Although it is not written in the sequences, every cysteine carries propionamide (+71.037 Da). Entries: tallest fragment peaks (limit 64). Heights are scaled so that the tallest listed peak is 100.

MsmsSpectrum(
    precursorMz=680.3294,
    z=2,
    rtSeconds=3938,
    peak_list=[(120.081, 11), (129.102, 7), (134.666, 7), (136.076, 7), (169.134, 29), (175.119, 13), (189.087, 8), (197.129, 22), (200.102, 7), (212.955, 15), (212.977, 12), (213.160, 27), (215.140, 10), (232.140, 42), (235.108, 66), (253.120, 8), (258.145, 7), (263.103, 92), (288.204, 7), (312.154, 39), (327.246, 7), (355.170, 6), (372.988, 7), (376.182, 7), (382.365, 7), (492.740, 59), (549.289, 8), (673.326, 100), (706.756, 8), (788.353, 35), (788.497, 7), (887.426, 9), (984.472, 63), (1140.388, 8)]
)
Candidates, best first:
#1 DFLPVDPAASN[+0.9840]GR [0.98]
Modifications: deamidation on N11
Precursor mass error: -1.8 ppm
Share of listed intensity explained: 78%
Source protein: Receptor-type tyrosine-protein phosphatase F (PTPRF, A7MBJ4)
Protein positions: 171-183
Organism: Bos taurus
Explained peaks: 120.08: immonium F | 169.13: internal PV-CO | 175.12: y1 | 197.13: internal PV | 232.14: y2 | 235.11: a2 | 263.10: b2 | 312.15: internal PVD | 376.18: b3 | 492.74: y10++ | 549.29: y11++ | 673.33: y7 | 788.35: y8 | 887.43: y9 | 984.47: y10

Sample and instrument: Derived from Bos taurus. The sample: strain: German Holstein; material: kidney cortex and medulla; medium: total mixed ration, 15% crude protein. Cleaved with trypsin. MS/MS acquired on Q Exactive HF.